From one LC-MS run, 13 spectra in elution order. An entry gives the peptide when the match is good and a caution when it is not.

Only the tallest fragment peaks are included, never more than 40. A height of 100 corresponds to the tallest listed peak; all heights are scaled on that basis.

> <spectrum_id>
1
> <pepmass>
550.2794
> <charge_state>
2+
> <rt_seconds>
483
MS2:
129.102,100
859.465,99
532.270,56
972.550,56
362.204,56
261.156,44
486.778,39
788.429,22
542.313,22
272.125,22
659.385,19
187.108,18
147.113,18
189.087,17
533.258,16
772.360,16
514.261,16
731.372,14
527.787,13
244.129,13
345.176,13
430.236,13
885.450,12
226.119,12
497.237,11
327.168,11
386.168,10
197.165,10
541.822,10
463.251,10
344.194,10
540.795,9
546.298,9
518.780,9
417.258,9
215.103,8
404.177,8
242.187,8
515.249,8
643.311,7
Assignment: DVIENTSGHK
Estimated probability: 90%
Share of listed intensity explained: 21% | Bond coverage: 4 of 9 | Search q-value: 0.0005
Peak annotations: 129.102 = y1-H2O, 147.113 = y1, 187.108 = a2, 215.103 = b2, 643.311 = y6, 772.360 = y7, 885.450 = y8
Probably co-isolated: KLAELENRK (2+, m/z 550.83): 242.187 = b2, 417.258 = y3, 546.298 = y4, 659.385 = y5, 788.429 = y6, 859.465 = y7, 972.550 = y8

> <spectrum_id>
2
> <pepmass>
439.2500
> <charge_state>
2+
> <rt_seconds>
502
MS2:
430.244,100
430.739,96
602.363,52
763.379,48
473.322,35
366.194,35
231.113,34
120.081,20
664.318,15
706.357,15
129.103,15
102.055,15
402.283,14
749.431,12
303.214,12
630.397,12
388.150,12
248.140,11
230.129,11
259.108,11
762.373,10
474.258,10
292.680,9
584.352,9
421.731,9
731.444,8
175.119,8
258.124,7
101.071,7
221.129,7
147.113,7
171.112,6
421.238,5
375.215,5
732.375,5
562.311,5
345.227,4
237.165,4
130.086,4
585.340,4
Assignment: QFEAVRK
Estimated probability: 99%
Share of listed intensity explained: 71% | Bond coverage: 6 of 6 | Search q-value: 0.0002
Peak annotations: 101.071 = a1, 102.055 = imm. E, 120.081 = imm. F, 129.103 = y1-H2O, 130.086 = y1-NH3, 147.113 = y1, 171.112 = int AV, 237.165 = y4++, 248.140 = a2, 258.124 = b2-H2O, 259.108 = b2-NH3, 292.680 = y5-H2O++, 303.214 = y2, 366.194 = b6++, 375.215 = y6++, 388.150 = b3-NH3, 402.283 = y3, 430.244 = parent-H2O++, 430.739 = parent-NH3++, 473.322 = y4, 584.352 = y5-H2O, 585.340 = y5-NH3, 602.363 = y5, 749.431 = y6

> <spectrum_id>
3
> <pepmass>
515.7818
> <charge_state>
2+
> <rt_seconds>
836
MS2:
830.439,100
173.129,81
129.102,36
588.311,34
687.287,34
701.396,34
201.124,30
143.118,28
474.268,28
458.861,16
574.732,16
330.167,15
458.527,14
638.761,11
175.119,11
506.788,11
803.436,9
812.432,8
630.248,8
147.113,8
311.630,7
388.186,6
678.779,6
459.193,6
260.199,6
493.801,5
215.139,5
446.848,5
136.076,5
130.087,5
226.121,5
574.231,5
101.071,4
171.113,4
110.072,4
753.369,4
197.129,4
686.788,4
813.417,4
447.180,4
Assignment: TVEINPTTR
Estimated probability: 99%
Share of listed intensity explained: 55% | Bond coverage: 5 of 8 | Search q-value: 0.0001
Peak annotations: 173.129 = a2, 175.119 = y1, 201.124 = b2, 330.167 = b3, 474.268 = y4, 588.311 = y5, 701.396 = y6, 812.432 = y7-H2O, 813.417 = y7-NH3, 830.439 = y7

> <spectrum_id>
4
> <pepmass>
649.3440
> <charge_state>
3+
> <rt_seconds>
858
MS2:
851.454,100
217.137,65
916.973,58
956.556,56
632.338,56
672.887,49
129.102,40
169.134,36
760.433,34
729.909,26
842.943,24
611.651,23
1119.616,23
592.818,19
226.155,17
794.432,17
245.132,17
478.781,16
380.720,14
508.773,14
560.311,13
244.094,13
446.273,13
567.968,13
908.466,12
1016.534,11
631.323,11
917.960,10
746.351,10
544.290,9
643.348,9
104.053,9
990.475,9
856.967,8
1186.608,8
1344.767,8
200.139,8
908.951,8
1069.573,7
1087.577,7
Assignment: IMNENPKYPVKGEGITR
Estimated probability: 99%
Share of listed intensity explained: 77% | Bond coverage: 10 of 16 | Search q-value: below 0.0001
Peak annotations: 104.053 = imm. M, 217.137 = a2, 226.155 = int PK, 244.094 = int NE, 245.132 = b2, 380.720 = y7++, 446.273 = y4, 478.781 = y9++, 560.311 = y10++, 567.968 = y15+++, 611.651 = y16+++, 632.338 = y6, 643.348 = parent-H2O+++, 672.887 = y12++, 729.909 = y13++, 760.433 = y7, 794.432 = y14++, 842.943 = y15-NH3++, 851.454 = y15++, 908.466 = y16-NH3++, 916.973 = y16++, 956.556 = y9, 990.475 = b8, 1119.616 = y10, 1344.767 = y12

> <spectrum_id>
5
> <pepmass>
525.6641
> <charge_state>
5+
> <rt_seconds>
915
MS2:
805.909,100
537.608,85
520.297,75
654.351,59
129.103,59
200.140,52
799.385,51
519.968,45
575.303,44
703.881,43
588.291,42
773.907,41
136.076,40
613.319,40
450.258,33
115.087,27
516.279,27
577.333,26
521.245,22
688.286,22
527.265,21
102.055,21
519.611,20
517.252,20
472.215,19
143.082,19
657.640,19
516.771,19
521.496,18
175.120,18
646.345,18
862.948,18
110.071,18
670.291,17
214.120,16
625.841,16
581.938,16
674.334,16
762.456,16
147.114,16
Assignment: AASNQSEVNIGM[+15.9949]VGHVDHGKTSLTR
Estimated probability: 99%
Share of listed intensity explained: 53% | Bond coverage: 13 of 24 | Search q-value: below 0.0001
Peak annotations: 102.055 = imm. E, 110.071 = imm. H, 115.087 = a2, 143.082 = b2, 175.120 = y1, 214.120 = int VN, 450.258 = y8++, 472.215 = b5, 537.608 = y15+++, 575.303 = y16+++, 577.333 = y5, 613.319 = y17+++, 625.841 = y11++, 646.345 = y18+++, 654.351 = y12++, 688.286 = b7, 703.881 = y13++, 762.456 = y7, 773.907 = y15-CH4SO++, 805.909 = y15++

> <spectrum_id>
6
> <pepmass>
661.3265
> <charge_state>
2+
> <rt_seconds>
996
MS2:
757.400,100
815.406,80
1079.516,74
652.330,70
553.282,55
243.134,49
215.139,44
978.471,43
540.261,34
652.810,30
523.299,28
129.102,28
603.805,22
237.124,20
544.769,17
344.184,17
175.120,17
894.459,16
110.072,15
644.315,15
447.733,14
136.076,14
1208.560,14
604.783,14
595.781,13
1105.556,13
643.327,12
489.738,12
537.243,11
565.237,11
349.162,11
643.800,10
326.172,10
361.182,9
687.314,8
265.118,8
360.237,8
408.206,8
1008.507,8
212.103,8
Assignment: LETYYEYGRK
Estimated probability: 99%
Share of listed intensity explained: 55% | Bond coverage: 6 of 9 | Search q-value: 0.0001
Peak annotations: 129.102 = y1-H2O, 136.076 = imm. Y, 215.139 = a2, 237.124 = int TY-CO, 243.134 = b2, 265.118 = int TY, 326.172 = b3-H2O, 344.184 = b3, 360.237 = y3, 408.206 = y6++, 489.738 = y7++, 523.299 = y4, 540.261 = y8++, 595.781 = y9-H2O++, 604.783 = y9++, 652.810 = parent-NH3++, 815.406 = y6, 978.471 = y7, 1079.516 = y8, 1208.560 = y9

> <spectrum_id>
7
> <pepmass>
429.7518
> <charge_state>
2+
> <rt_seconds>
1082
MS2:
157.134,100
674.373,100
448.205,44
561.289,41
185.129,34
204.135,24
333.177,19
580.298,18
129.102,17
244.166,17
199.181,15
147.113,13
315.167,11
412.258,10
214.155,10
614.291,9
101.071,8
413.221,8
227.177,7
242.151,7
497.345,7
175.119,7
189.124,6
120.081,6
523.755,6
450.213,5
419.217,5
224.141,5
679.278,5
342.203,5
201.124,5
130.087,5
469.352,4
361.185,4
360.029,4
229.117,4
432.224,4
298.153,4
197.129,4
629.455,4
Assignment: AILIDEGK
Estimated probability: 99%
Share of listed intensity explained: 72% | Bond coverage: 6 of 7 | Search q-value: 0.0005
Peak annotations: 129.102 = y1-H2O, 130.087 = y1-NH3, 147.113 = y1, 157.134 = a2, 185.129 = b2, 199.181 = int IL-CO, 201.124 = int ID-CO, 204.135 = y2, 227.177 = int IL, 229.117 = int ID, 315.167 = y3-H2O, 333.177 = y3, 342.203 = int LID, 448.205 = y4, 561.289 = y5, 674.373 = y6

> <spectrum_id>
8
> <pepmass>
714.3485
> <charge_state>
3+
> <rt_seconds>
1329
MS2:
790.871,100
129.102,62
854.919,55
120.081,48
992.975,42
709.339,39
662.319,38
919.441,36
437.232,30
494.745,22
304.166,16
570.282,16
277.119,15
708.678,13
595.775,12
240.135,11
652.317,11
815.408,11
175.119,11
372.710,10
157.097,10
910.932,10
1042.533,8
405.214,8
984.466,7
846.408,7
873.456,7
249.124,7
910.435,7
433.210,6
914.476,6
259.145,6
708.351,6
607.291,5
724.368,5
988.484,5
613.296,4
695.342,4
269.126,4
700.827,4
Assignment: GVFEKYNLSDDEGNEIRR
Estimated probability: 99%
Share of listed intensity explained: 91% | Bond coverage: 12 of 17 | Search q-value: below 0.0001
Peak annotations: 120.081 = imm. F, 129.102 = a2, 157.097 = b2, 175.119 = y1, 249.124 = int FE-CO, 277.119 = int FE, 304.166 = b3, 372.710 = y6++, 405.214 = a4, 433.210 = b4, 437.232 = y7++, 494.745 = y8++, 595.775 = y10++, 613.296 = y15+++, 652.317 = y11++, 662.319 = y16+++, 695.342 = y17+++, 700.827 = y12-NH3++, 708.351 = parent-H2O+++, 708.678 = parent-NH3+++, 709.339 = y12++, 724.368 = b6, 790.871 = y13++, 846.408 = y14-NH3++, 854.919 = y14++, 873.456 = y7, 910.435 = y15-H2O++, 910.932 = y15-NH3++, 919.441 = y15++, 984.466 = y16-NH3++, 988.484 = y8, 992.975 = y16++

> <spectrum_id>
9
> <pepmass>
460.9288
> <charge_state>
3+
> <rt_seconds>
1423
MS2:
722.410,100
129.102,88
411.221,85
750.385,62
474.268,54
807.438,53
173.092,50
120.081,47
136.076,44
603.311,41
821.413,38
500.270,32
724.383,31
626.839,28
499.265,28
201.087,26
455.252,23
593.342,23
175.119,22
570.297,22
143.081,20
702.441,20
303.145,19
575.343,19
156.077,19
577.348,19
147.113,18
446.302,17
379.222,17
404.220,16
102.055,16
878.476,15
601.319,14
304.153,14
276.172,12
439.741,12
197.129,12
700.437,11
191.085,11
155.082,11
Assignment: KLNFKFEGIER
Estimated probability: 99%
Share of listed intensity explained: 28% | Bond coverage: 7 of 10 | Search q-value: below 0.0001
Peak annotations: 102.055 = imm. E, 120.081 = imm. F, 175.119 = y1, 439.741 = y7++, 455.252 = parent-NH3+++, 474.268 = y4, 570.297 = y9++, 603.311 = y5, 626.839 = y10++, 750.385 = y6, 878.476 = y7

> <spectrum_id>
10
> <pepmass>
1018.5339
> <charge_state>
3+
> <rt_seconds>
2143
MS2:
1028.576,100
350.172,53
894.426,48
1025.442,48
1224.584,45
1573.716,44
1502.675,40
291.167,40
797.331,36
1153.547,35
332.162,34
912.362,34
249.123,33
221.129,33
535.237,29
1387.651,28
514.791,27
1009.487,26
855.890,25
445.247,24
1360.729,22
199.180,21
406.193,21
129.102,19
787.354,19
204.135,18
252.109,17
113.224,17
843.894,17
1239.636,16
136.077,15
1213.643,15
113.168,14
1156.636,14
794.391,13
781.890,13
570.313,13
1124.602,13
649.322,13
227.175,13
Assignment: LIESADPEKYYLTGIGFQPIDEGLKTR
Estimated probability: 60%
Peak annotations: 136.077 = imm. Y, 199.180 = a2, 227.175 = b2, 514.791 = y9++, 570.313 = y10-NH3++, 781.890 = b14-H2O++, 1028.576 = y9, 1156.636 = y10, 1360.729 = y12
Probably co-isolated: TFTIADYAKLDFDEDSGK (2+, m/z 1018.48): 204.135 = y2, 249.123 = b2, 291.167 = y3, 350.172 = b3, 406.193 = y4, 535.237 = y5, 649.322 = b6, 797.331 = y7, 912.362 = y8, 1025.442 = y9, 1124.602 = b10, 1153.547 = y10, 1224.584 = y11, 1239.636 = b11, 1502.675 = y13, 1573.716 = y14

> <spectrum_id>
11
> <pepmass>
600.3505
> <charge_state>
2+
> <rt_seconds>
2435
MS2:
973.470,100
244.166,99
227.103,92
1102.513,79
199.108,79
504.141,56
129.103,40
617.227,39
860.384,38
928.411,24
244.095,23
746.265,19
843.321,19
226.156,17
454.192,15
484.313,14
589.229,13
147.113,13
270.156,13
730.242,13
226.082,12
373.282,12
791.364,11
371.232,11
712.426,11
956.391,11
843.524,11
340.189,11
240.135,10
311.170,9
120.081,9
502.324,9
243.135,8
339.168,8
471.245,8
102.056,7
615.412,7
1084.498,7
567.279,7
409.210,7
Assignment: ENIDIIEKII
Estimated probability: 90%
Share of listed intensity explained: 13% | Bond coverage: 5 of 9 | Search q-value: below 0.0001
Peak annotations: 102.056 = a1, 226.082 = b2-H2O, 244.095 = b2, 339.168 = b3-H2O, 373.282 = y3, 454.192 = b4-H2O, 484.313 = y4-H2O, 502.324 = y4, 567.279 = b5-H2O, 615.412 = y5, 843.524 = y7

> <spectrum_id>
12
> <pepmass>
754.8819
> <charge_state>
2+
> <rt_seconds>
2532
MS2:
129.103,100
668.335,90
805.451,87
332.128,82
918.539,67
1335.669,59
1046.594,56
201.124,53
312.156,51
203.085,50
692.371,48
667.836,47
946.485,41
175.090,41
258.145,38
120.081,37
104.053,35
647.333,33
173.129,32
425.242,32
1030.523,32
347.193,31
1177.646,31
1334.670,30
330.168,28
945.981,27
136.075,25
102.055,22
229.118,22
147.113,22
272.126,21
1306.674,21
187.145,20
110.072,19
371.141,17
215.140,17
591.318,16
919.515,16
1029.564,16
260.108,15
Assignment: MAEMQILTMIAEK
Estimated probability: 99%
Share of listed intensity explained: 53% | Bond coverage: 9 of 12 | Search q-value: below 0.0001
Peak annotations: 102.055 = imm. E, 104.053 = imm. M, 129.103 = y1-H2O, 147.113 = y1, 175.090 = a2, 187.145 = int LT-CO, 203.085 = b2, 215.140 = int LT, 258.145 = y2-H2O, 260.108 = int MQ, 330.168 = y3-NH3, 332.128 = b3, 347.193 = y3, 591.318 = y5, 692.371 = y6, 805.451 = y7, 918.539 = y8, 1029.564 = y9-NH3, 1046.594 = y9, 1306.674 = y11

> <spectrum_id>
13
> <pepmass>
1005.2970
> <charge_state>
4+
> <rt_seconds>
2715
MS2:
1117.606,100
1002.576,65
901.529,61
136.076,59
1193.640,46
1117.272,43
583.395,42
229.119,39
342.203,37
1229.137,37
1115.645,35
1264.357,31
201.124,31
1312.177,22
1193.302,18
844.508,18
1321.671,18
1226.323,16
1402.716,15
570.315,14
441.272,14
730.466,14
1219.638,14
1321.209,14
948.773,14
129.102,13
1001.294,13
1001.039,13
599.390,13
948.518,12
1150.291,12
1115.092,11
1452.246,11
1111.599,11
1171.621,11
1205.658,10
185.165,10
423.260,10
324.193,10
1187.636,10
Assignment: YESSIDGLVRVPAKDQLELDIDPSYVITGNFPVVIR
Estimated probability: 90%
Share of listed intensity explained: 51% | Bond coverage: 10 of 35 | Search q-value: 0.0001
Peak annotations: 136.076 = imm. Y, 201.124 = int SI, 229.119 = int ID, 342.203 = int LDI, 583.395 = y5, 730.466 = y6, 844.508 = y7, 901.529 = y8, 1001.039 = parent-NH3++++, 1001.294 = parent-NH3++++ M+1, 1002.576 = y9, 1171.621 = b21++, 1219.638 = b11, 1229.137 = b22++, 1312.177 = b24-H2O++, 1402.716 = b25++, 1452.246 = b26++

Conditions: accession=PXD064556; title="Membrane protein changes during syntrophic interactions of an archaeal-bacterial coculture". The study covers Nitratidesulfovibrio vulgaris str. Hildenborough and Methanococcus maripaludis S2. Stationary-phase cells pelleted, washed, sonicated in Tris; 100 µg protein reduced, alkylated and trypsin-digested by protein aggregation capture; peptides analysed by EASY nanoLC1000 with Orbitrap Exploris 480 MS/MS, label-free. Cleaved with trypsin. Recorded with HCD fragmentation (instrument: Orbitrap Exploris 480).